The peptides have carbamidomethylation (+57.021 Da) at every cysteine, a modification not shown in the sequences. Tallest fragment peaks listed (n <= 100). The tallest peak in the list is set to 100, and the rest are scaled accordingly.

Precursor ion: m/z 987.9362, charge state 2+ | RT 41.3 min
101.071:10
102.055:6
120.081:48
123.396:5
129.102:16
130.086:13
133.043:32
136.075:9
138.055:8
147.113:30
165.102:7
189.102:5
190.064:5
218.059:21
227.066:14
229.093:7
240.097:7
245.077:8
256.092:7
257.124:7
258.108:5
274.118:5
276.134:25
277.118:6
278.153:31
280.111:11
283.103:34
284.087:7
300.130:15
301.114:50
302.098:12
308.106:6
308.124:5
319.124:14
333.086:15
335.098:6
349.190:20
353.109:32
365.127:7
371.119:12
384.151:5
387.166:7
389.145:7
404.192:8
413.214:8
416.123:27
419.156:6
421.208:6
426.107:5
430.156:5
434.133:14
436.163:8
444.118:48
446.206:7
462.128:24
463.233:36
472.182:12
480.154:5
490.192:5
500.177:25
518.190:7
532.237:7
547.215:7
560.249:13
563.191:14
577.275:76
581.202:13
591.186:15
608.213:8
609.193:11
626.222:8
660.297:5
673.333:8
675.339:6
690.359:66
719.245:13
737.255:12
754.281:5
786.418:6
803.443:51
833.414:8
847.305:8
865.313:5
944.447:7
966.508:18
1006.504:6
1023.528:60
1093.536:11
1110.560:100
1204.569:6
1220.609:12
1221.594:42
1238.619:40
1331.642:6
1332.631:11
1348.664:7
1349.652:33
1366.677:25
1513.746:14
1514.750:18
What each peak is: Q immonium = 101.07 | a1 = 102.06 | F immonium = 120.08 | y1-H2O = 129.10 | y1-NH3 = 130.09 | C(cam) immonium = 133.04 | Y immonium = 136.08 | y1 = 147.11 | internal-GC-CO = 190.06 | internal-GC = 218.06 | b2-H2O = 227.07 | internal-NN = 229.09 | b2 = 245.08 | internal-QQ = 257.12 | internal-FQ = 276.13 | y2 = 278.15 | internal-CF-CO = 280.11 | b3-H2O = 284.09 | internal-NNA = 300.13 | b3 = 302.10 | internal-CF = 308.11 | internal-SGY = 308.12 | internal-N[+0.9840]GC = 333.09 | y3 = 349.19 | internal-GCF = 365.13 | internal-FQQ = 404.19 | internal-LNNA = 413.21 | internal-SGYL = 421.21 | a4 = 434.13 | internal-CFQ = 436.16 | b4-H2O = 444.12 | y4-NH3 = 446.21 | b4 = 462.13 | y4 = 463.23 | internal-N[+0.9840]GCF = 480.15 | y5-NH3 = 560.25 | y5 = 577.28 | a5 = 581.20 | b5-H2O = 591.19 | b5 = 609.19 | y6-NH3 = 673.33 | y6 = 690.36 | b6-H2O = 719.25 | b6 = 737.26 | y7-NH3 = 786.42 | y7 = 803.44 | b7-H2O = 847.31 | b7 = 865.31 | y8 = 966.51 | y9-NH3 = 1006.50 | y9 = 1023.53 | y10-NH3 = 1093.54 | y10 = 1110.56 | y11-H2O = 1220.61 | y11-NH3 = 1221.59 | y11 = 1238.62 | y12-H2O = 1348.66 | y12-NH3 = 1349.65 | y12 = 1366.68 | y13 = 1513.75 | y13 iso1 = 1514.75
Putative peptide: EN[+0.9840]GCFQQSGYLLNNAMK
P(correct): 0.98
Modifications: deamidation on N2
Calculated mass: 1973.8611 Da
Precursor mass error: -1.7 ppm
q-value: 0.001
Protein: Pregnancy zone protein (Pzp, Q61838)
Measured neutral mass: 1973.858 Da
Order not fixed by the main ion series: E1-N2

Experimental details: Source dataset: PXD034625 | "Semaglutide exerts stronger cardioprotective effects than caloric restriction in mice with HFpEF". Sampled organism(s): Mus musculus. Sample conditions: material: blood plasma. Proteins were digested with trypsin. Ions fragmented via HCD.